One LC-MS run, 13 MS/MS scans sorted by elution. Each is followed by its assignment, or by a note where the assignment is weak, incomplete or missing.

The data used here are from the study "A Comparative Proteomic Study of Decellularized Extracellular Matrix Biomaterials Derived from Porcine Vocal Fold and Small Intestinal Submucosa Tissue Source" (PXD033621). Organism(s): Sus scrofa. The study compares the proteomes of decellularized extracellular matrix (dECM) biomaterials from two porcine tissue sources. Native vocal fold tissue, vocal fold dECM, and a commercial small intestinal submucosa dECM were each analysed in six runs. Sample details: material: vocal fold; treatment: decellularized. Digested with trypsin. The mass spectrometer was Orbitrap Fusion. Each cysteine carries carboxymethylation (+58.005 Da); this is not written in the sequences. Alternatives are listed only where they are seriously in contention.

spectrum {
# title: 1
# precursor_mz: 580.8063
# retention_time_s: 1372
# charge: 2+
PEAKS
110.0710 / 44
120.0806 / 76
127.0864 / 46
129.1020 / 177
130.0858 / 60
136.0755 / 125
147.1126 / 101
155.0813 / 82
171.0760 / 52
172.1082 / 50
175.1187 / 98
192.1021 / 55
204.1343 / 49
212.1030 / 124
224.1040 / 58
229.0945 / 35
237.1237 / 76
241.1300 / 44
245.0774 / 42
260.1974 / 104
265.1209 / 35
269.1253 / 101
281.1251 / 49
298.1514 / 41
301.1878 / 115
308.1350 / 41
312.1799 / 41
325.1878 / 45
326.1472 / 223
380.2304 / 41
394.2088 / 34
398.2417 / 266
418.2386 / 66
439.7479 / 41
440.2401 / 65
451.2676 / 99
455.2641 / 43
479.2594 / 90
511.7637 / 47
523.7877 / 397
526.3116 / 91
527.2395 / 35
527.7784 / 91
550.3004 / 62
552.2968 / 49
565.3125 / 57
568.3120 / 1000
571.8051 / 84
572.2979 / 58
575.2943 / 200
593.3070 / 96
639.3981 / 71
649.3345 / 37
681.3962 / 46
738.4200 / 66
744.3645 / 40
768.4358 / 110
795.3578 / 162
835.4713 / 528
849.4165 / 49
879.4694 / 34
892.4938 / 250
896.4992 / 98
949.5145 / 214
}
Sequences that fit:
1. YTQELTLHR (near certain, 99%)
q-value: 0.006
Fragment assignments:
110.0710: imm(H)
136.0755: imm(Y)
175.1187: y1
237.1237: a2
265.1209: b2
312.1799: y2
439.7479: y7-H2O²⁺
440.2401: y7-NH3²⁺
526.3116: y4
571.8051: precursor-H2O²⁺
572.2979: precursor-NH3²⁺
639.3981: y5
768.4358: y6
879.4694: y7-NH3
896.4992: y7

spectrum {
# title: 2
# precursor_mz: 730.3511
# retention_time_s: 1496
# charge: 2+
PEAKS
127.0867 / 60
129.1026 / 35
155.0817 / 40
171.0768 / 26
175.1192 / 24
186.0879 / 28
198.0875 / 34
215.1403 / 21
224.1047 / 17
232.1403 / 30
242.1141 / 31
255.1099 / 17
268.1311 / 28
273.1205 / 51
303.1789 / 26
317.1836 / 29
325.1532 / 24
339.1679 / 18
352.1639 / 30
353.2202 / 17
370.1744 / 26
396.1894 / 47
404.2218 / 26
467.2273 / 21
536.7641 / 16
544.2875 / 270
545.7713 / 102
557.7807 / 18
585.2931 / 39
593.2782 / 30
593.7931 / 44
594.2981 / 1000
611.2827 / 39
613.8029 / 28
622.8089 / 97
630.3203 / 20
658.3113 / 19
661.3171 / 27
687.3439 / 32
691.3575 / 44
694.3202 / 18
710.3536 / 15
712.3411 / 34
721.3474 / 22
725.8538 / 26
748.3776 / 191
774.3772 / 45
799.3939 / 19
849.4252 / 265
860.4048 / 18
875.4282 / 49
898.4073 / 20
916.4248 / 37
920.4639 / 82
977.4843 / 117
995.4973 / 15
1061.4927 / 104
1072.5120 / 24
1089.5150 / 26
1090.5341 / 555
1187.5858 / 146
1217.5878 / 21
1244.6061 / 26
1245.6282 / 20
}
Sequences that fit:
1. ELGVGETSGPETQR (very likely, 90%)
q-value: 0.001
Fragment assignments:
175.1192: y1
215.1403: a2
303.1789: y2
404.2218: y3
585.2931: b6
630.3203: y5
687.3439: y6
721.3474: precursor-H2O²⁺
774.3772: y7
875.4282: y8
1061.4927: y10
1217.5878: y12

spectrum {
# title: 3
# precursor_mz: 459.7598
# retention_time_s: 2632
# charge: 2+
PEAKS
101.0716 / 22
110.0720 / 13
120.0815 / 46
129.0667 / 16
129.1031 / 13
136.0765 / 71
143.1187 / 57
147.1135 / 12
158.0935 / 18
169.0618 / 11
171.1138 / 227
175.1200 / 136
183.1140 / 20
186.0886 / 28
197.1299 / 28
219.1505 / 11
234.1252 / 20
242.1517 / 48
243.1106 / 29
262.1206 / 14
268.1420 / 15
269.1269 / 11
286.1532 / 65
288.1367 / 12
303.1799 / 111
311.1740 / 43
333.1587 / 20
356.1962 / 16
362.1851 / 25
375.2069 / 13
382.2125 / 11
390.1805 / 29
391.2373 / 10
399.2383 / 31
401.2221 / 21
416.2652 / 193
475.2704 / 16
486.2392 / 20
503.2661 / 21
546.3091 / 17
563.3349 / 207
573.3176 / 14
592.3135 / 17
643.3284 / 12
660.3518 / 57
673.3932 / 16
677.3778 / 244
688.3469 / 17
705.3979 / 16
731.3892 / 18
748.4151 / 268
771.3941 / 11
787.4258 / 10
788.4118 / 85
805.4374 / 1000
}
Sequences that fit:
1. IGANFLQR (near certain, 99%)
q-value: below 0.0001
Fragment assignments:
101.0716: imm(Q)
120.0815: imm(F)
129.0667: int(GA)
143.1187: a2
158.0935: y1-NH3
171.1138: b2
175.1200: y1
186.0886: int(AN)
234.1252: int(NF-CO)
242.1517: b3
243.1106: int(GAN)
262.1206: int(NF)
286.1532: y2-NH3
303.1799: y2
333.1587: int(ANF)
356.1962: b4
375.2069: int(NFL)
390.1805: int(GANF)
399.2383: y3-NH3
416.2652: y3
475.2704: a5
486.2392: b5-NH3
503.2661: b5
546.3091: y4-NH3
563.3349: y4
660.3518: y5-NH3
677.3778: y5
731.3892: y6-NH3
748.4151: y6
788.4118: y7-NH3
805.4374: y7

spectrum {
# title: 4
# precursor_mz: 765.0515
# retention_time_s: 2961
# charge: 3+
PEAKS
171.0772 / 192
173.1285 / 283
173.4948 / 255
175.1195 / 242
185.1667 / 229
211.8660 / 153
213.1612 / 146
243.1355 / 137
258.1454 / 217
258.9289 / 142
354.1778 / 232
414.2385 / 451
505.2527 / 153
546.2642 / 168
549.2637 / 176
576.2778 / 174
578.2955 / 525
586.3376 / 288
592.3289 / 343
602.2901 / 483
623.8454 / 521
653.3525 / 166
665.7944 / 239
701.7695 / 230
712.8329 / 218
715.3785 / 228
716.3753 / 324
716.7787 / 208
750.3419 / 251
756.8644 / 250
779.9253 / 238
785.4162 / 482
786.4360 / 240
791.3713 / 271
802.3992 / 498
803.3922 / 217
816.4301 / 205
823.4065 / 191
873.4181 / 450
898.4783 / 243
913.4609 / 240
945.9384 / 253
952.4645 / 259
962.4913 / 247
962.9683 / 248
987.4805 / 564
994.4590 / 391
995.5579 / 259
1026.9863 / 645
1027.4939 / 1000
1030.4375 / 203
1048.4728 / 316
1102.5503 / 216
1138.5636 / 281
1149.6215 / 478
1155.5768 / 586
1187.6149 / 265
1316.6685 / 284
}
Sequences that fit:
1. LGPVSAEGTTGPAPAGQSLGESGPR (very likely, 90%)
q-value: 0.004
Fragment assignments:
175.1195: y1
258.1454: int(VSA)
354.1778: int(PAGQ)
578.2955: y12²⁺
602.2901: y6
715.3785: y7
802.3992: y8
913.4609: b10
952.4645: b11-H2O
987.4805: y10
1138.5636: b13
1155.5768: y12

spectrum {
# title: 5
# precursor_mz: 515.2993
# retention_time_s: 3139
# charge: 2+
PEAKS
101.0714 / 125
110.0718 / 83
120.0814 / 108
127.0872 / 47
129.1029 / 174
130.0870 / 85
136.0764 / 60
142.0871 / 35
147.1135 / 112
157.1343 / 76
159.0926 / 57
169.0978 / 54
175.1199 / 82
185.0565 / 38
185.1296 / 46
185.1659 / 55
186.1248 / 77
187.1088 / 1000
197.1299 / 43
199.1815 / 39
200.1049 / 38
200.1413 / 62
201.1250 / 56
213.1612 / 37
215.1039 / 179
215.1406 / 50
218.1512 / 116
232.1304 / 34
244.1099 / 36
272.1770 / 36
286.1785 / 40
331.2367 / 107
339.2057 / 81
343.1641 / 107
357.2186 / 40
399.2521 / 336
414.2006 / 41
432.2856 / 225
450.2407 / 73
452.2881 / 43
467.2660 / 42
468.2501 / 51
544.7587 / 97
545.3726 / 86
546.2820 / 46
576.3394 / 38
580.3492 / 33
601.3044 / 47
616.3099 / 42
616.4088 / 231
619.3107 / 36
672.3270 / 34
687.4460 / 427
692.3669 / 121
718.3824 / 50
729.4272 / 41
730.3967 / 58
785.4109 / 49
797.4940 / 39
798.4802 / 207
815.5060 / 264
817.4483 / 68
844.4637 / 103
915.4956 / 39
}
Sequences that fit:
1. DVQAALTLAK (near certain, 99%)
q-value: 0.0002; Protein: 3-hydroxyacyl-CoA dehydrogenase type-2 (HSD17B10, A0A8D1WB63); Taxon: Sus scrofa
Fragment assignments:
101.0714: imm(Q)
129.1029: y1-H2O
130.0870: y1-NH3
147.1135: y1
157.1343: int(AL-CO)
185.1296: int(AL)
187.1088: a2
197.1299: int(LT-H2O)
200.1049: int(QA)
200.1413: y2-H2O
201.1250: y2-NH3
215.1039: b2
215.1406: int(LT)
218.1512: y2
286.1785: int(ALT)
331.2367: y3
343.1641: b3
357.2186: int(AALT)
399.2521: y8-H2O²⁺
414.2006: b4
432.2856: y4
545.3726: y5
616.4088: y6
687.4460: y7
797.4940: y8-H2O
798.4802: y8-NH3
815.5060: y8

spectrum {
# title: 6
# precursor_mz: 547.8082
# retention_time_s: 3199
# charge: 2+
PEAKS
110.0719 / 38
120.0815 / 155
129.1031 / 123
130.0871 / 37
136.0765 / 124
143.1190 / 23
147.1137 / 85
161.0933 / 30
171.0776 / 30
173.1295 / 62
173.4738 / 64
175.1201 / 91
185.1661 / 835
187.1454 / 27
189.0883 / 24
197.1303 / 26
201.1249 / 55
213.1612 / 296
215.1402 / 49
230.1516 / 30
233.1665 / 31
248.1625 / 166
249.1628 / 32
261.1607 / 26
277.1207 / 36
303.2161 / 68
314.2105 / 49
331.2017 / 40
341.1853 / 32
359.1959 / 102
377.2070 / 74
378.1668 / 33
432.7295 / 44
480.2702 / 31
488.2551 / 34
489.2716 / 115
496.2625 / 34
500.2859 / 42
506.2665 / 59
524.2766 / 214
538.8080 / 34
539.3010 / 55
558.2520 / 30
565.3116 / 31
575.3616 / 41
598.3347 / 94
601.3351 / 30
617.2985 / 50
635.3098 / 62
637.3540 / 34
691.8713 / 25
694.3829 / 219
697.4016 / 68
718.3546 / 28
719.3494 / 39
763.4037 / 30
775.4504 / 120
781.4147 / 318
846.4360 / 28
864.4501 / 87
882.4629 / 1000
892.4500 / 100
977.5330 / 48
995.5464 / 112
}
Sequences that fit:
1. VLTSGIFETK (near certain, 99%)
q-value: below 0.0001
Fragment assignments:
120.0815: imm(F)
129.1031: y1-H2O
130.0871: y1-NH3
147.1137: y1
161.0933: int(TS-CO)
171.0776: int(TS-H2O)
185.1661: a2
187.1454: int(LT-CO)
189.0883: int(TS)
197.1303: int(LT-H2O)
213.1612: b2
215.1402: int(LT)
230.1516: y2-H2O
233.1665: int(IF-CO)
248.1625: y2
261.1607: int(IF)
277.1207: int(FE)
314.2105: b3
359.1959: y3-H2O
377.2070: y3
378.1668: int(FET)
432.7295: y8-H2O²⁺
489.2716: y9-H2O²⁺
506.2665: y4-H2O
524.2766: y4
538.8080: precursor-H2O²⁺
539.3010: precursor-NH3²⁺
637.3540: y5
694.3829: y6
763.4037: y7-H2O
781.4147: y7
864.4501: y8-H2O
882.4629: y8
977.5330: y9-H2O
995.5464: y9

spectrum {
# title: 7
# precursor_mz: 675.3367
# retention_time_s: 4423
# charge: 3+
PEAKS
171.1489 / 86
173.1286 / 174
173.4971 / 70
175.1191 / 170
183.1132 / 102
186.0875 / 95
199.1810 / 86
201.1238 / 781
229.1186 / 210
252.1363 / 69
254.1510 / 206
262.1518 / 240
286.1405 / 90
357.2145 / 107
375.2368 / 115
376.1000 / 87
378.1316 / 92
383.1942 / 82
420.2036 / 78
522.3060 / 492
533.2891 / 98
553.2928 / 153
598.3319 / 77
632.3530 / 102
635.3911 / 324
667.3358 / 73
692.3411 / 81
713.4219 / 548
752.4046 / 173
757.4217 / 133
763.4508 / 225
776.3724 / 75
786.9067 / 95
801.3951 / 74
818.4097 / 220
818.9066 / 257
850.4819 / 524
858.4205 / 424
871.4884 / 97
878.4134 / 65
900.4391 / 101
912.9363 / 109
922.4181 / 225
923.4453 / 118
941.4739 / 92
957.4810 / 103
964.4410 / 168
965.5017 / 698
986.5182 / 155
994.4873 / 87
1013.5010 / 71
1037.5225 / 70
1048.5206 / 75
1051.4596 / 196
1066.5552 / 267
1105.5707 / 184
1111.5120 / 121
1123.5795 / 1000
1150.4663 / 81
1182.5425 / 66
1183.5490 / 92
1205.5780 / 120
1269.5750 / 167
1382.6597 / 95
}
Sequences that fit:
1. LSSTPGVISAFSTM(ox)MSVHR (toss-up, 45%)
2. LSSTPGVISAFSTMM(ox)SVHR (toss-up, 45%)
These differ only in where the modification sits.
Fragment assignments (top candidate):
173.1286: a2
175.1191: y1
183.1132: b2-H2O
201.1238: b2
818.4097: y15²⁺
818.9066: y15²⁺+i
900.4391: y8-CH4SO
964.4410: y8
1111.5120: y9
1182.5425: y10
1183.5490: y10+i
1205.5780: y11-CH4SO
1269.5750: y11
1382.6597: y12

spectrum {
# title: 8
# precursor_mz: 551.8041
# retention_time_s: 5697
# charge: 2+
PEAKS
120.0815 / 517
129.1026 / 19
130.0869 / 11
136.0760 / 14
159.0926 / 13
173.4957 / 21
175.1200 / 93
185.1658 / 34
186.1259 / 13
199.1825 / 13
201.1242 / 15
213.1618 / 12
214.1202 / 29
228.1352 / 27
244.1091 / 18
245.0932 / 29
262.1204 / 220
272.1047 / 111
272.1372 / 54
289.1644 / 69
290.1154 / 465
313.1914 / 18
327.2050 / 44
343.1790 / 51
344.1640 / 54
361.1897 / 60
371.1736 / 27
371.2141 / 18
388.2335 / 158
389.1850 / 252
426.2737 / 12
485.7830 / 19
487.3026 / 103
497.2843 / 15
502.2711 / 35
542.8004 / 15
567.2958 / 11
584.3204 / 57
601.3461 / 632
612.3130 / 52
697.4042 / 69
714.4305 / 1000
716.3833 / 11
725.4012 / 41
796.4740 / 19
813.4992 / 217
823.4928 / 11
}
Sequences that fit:
1. KEMLVNVGGR (near certain, 99%)
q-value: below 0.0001
Fragment assignments:
175.1200: y1
185.1658: int(LV-CO)
186.1259: int(VN-CO)
213.1618: int(LV)
214.1202: int(VN)
272.1372: y3-NH3
289.1644: y3
313.1914: int(VNV)
327.2050: int(LVN)
361.1897: a3
371.1736: b3-H2O
388.2335: y4
389.1850: b3
426.2737: int(LVNV)
502.2711: b4
542.8004: precursor-H2O²⁺
584.3204: b5-NH3
601.3461: b5
697.4042: y7-NH3
714.4305: y7

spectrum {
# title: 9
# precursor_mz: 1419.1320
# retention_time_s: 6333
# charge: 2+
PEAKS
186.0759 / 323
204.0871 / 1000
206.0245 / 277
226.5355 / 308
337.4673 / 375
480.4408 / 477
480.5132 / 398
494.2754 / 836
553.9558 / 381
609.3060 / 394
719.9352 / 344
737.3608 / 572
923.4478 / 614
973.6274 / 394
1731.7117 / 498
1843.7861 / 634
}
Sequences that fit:
1. LSESVYTDVLDQSCSQTWQDYGVR (toss-up, 60%)
2. something else (toss-up, 40%)
Fragment assignments:
494.2754: y4
609.3060: y5
737.3608: y6
923.4478: y7
1843.7861: y15

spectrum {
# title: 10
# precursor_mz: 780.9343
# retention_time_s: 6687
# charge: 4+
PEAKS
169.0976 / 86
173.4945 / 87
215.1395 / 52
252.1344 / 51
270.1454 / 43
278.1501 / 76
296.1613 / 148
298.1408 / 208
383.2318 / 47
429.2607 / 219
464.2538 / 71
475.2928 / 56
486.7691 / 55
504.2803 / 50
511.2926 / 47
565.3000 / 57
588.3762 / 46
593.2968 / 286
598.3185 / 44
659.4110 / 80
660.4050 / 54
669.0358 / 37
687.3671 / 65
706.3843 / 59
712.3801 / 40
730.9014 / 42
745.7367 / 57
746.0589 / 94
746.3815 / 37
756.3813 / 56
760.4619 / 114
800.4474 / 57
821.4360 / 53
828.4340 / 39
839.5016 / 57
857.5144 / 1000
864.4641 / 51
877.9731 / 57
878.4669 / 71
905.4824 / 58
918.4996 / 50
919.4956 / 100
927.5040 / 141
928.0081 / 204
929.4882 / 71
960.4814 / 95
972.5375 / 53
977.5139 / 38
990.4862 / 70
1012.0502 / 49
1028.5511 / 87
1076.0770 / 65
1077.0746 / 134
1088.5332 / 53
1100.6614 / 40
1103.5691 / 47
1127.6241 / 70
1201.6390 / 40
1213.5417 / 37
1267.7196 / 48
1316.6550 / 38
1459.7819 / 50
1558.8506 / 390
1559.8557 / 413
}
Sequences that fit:
1. LATFWHYAKVELVPPTPAEIPTAIQSLK (very likely, 90%)
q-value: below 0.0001
Fragment assignments:
252.1344: int(TPA-H2O)
270.1454: int(TPA)
278.1501: int(PPT-H2O)
296.1613: int(PPT)
298.1408: int(PAE)
383.2318: int(IPTA)
429.2607: y8²⁺
464.2538: int(PPTPA)
475.2928: y4
511.2926: int(PTAIQ)
588.3762: y5
593.2968: int(PPTPAE)
598.3185: int(PTAIQS)
659.4110: y6
756.3813: b6
760.4619: y7
821.4360: b22³⁺
839.5016: y8-H2O
857.5144: y8
918.4996: b16-H2O²⁺
927.5040: b16²⁺
928.0081: b16²⁺+i
990.4862: b8
1076.0770: b19²⁺
1267.7196: y12
1459.7819: b12
1558.8506: b13
1559.8557: b13+i

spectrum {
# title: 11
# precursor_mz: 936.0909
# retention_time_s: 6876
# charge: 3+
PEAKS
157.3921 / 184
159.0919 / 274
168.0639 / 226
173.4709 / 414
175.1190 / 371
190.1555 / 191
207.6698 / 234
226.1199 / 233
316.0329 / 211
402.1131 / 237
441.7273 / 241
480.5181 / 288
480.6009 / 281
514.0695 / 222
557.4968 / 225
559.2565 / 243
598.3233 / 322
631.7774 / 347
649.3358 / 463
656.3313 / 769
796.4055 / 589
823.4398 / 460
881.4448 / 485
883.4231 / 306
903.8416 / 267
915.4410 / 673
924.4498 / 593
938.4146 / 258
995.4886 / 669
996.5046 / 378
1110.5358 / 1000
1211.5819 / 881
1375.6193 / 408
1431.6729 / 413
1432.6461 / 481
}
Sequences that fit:
1. LDWSHNFTNM(ox)LGYTDAQFTELMR (very likely, 90%)
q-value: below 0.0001
Fragment assignments:
159.0919: imm(W)
175.1190: y1
631.7774: b10²⁺
649.3358: y5
796.4055: y6
924.4498: y7
995.4886: y8
1110.5358: y9
1211.5819: y10
1375.6193: b11
1431.6729: y12
1432.6461: b12

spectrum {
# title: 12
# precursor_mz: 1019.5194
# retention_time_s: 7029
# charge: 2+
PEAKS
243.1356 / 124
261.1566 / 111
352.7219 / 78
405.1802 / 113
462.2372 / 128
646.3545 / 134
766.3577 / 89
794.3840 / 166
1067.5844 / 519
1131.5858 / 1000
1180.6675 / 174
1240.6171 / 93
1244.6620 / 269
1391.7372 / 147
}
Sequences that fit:
1. IEFEQFLPM(ox)LQAISNNK (very likely, 90%)
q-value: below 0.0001
Fragment assignments:
243.1356: b2
261.1566: y2
405.1802: int(FEQ)
462.2372: y4
646.3545: y6
794.3840: b6
1067.5844: y10-CH4SO
1131.5858: y10
1180.6675: y11-CH4SO
1244.6620: y11
1391.7372: y12

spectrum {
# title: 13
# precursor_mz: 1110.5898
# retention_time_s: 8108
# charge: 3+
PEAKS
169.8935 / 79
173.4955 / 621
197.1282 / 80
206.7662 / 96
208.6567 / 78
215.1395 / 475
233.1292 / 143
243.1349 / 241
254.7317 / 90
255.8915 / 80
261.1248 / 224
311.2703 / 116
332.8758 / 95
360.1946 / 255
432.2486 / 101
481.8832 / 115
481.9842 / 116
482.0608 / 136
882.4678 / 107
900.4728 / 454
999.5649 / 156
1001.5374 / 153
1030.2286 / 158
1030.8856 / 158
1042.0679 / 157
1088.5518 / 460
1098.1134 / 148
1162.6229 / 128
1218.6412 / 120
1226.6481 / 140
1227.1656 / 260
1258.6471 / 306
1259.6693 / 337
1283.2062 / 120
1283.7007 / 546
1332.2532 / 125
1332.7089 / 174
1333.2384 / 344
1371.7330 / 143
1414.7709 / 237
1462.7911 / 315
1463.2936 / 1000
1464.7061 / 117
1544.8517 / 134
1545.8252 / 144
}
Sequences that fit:
1. EIYPYVIQELRPTLNELGISTPEELGLDK (very likely, 90%)
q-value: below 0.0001; Protein: Cytochrome c oxidase subunit 5A, mitochondrial (COX5A, A0A4X1TPC0); Taxon: Sus scrofa
Fragment assignments:
215.1395: a2
243.1349: b2
360.1946: int(PYV)
432.2486: y4
882.4678: y8-H2O
900.4728: y8
1088.5518: y10
1098.1134: y20²⁺
1162.6229: y21²⁺
1226.6481: y22²⁺
1258.6471: y12
1283.2062: y23²⁺
1332.7089: y24²⁺
1371.7330: y13
1462.7911: y26²⁺
1463.2936: y26²⁺+i